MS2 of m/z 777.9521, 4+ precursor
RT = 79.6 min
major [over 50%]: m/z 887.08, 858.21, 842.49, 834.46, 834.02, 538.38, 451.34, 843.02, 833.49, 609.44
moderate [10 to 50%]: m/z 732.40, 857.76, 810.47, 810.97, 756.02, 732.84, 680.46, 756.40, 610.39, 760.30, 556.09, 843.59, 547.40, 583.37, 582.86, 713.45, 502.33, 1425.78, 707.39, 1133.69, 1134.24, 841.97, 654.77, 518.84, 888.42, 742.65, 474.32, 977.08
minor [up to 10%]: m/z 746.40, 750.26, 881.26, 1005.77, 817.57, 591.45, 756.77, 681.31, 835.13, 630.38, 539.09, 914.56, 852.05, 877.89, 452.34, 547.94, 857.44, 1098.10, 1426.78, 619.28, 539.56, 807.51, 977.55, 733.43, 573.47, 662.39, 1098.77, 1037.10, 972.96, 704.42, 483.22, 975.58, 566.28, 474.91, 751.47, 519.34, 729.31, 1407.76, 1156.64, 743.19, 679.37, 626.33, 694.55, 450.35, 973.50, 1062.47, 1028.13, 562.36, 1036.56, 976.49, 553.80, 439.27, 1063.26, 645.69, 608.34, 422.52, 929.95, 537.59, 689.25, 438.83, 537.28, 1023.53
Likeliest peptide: (+304.21)-YLLISAAGASK(+304.21)PTAGNAAYAASK(+304.21) - confident
Modifications: a TMTpro tag on the N-terminus, a TMTpro tag on K11 and a TMTpro tag on K23
Precursor mass error: -0.2 ppm
Bonds covered: 15 of 22
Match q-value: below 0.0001
Protein: L-fuco-beta-pyranose dehydrogenase (KY5_0904c, A0A291Q2T6)
Position in protein: 140-162
Organism: Streptomyces formicae
Stretches of unproven order: S5-A7, S10-K11, P12-A14, N16-A17
Annotation: 451.34 -> y1, 538.38 -> y2, 609.44 -> y3, 680.46 -> y4, 914.56 -> y6, 1156.64 -> y9, 1425.78 -> y12, 713.45 -> y12++, 1037.10 -> y16++, 881.26 -> y22+++, 694.55 -> b3, 807.51 -> b4, 518.84 -> b7++, 547.40 -> b8++, 582.86 -> b9++, 842.49 -> b11++, 977.08 -> b14++, 1005.77 -> b15++, 1133.69 -> b18++, 591.45 -> y3-H2O, 662.39 -> y4-H2O, 452.34 -> y1 iso1, 610.39 -> y3 iso1, 681.31 -> y4 iso1, 1426.78 -> y12 iso1

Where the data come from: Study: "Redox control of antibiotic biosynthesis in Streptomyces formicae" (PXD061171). The sample analysed here came from Streptomyces formicae. Sample conditions: material: whole-cell biomass; medium: SFM agar; time: 5 days growth. The protein sample was treated with trypsin for digestion. Acquisition details: instrument Orbitrap Eclipse, fragmentation CID. MS2 resolution: low (0.5 m/z tolerance).